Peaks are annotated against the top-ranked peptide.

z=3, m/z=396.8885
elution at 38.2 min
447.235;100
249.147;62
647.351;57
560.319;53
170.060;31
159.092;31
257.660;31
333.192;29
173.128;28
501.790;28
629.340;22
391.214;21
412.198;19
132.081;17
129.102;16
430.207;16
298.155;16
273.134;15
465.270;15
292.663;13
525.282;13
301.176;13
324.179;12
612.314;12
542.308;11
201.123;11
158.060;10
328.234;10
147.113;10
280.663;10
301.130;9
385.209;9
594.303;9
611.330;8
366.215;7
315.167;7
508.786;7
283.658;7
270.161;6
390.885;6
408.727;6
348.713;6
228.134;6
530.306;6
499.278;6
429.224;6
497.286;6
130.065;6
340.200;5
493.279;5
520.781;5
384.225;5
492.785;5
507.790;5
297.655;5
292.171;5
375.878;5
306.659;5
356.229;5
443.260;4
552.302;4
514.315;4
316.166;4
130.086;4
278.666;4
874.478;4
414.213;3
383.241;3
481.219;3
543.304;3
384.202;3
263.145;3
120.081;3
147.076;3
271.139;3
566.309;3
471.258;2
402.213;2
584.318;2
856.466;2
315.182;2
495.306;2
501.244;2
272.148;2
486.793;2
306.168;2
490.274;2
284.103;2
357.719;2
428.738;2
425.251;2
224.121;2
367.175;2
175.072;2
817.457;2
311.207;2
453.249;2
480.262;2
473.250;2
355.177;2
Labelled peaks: {"147.11": "y1 +K", "333.19": "y2 +W", "447.24": "y3 +N", "224.12": "y3++", "560.32": "y4 +L", "280.66": "y4++", "647.35": "y5 +S", "324.18": "y5++", "817.46": "y7 +GL", "874.48": "y8 +G", "501.79": "y9++ +K", "315.18": "b2 +WK", "429.22": "b4 +GG", "542.31": "b5 +L", "629.34": "b6 +S", "856.47": "b8 +LN", "428.74": "b8++", "129.10": "y1-H2O", "130.09": "y1-NH3", "316.17": "y2-NH3", "430.21": "y3-NH3", "272.15": "y4-NH3++", "492.79": "y9-H2O++", "493.28": "y9-NH3++", "298.16": "b2-NH3", "355.18": "b3-NH3", "412.20": "b4-NH3", "525.28": "b5-NH3", "263.15": "b5-NH3++", "611.33": "b6-H2O", "612.31": "b6-NH3", "306.17": "b6-H2O++", "306.66": "b6-NH3++", "514.32": "a5", "390.89": "prec-H2O+++", "391.21": "prec-NH3+++", "173.13": "internal LS-CO", "201.12": "internal LS", "228.13": "internal LN", "273.13": "internal NW-CO", "301.13": "internal NW", "315.17": "internal SLN", "356.23": "internal KGGL", "414.21": "internal LNW", "501.24": "internal SLNW", "159.09": "imm. W"}
Call: WKGGLSLNWK
Confidence: 0.99
Mods: none
Calculated mass: 1187.6451 Da
Matched intensity: 62%
Cleavages seen: 9 of 9
Observed mass: 1187.644 Da

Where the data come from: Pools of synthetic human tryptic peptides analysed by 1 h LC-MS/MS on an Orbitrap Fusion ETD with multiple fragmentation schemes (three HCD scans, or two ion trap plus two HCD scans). Conditions of this sample: run type: standard. Fragmentation technique: HCD. These are synthetic peptides, not a digest.